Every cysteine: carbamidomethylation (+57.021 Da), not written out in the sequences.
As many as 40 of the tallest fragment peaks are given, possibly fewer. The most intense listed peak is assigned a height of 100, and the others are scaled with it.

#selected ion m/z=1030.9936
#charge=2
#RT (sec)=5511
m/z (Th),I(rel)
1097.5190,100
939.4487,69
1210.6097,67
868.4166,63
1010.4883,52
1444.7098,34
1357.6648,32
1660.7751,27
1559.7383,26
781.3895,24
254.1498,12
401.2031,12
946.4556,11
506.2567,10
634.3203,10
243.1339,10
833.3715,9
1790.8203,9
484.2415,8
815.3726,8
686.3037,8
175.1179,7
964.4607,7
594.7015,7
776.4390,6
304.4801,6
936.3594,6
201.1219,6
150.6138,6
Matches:
1. ASLETDSFLSAASFQETTR [firm]
PTMs: none
Chemical formula: C88H137N23O34
Theoretical neutral mass: 2059.9698 Da
Explained intensity: 93%
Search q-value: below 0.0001
Source protein: DNA-directed RNA polymerase subunit beta' (rpoC, P37871)
Protein positions: 1126-1144
Precursor neutral mass: 2059.973 Da
Peak labels: y10 1097.5190; y8 939.4487; y11 1210.6097; y7 868.4166; y9 1010.4883; y13 1444.7098; y12 1357.6648; y15 1660.7751; y14 1559.7383; y6 781.3895; b3-H2O 254.1498; b4 401.2031; b9-H2O 946.4556; y4 506.2567; y5 634.3203; internal-LE 243.1339; b8-H2O 833.3715; b5-H2O 484.2415; b7-H2O 686.3037; y1 175.1179; b9 964.4607; internal-SL 201.1219

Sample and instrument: Species in the dataset: Escherichia coli and Bacillus subtilis subsp. subtilis 6051-HGW. Sample conditions: strain: ATCC 6051; material: cells; medium: Bacillus minimal medium with glucose; treatment: glucose-2-13C labeling; dose: 0% 13C2 glucose (natural abundance). Digestion protease: trypsin. Spectra from Q Exactive Plus, fragmentation method HCD.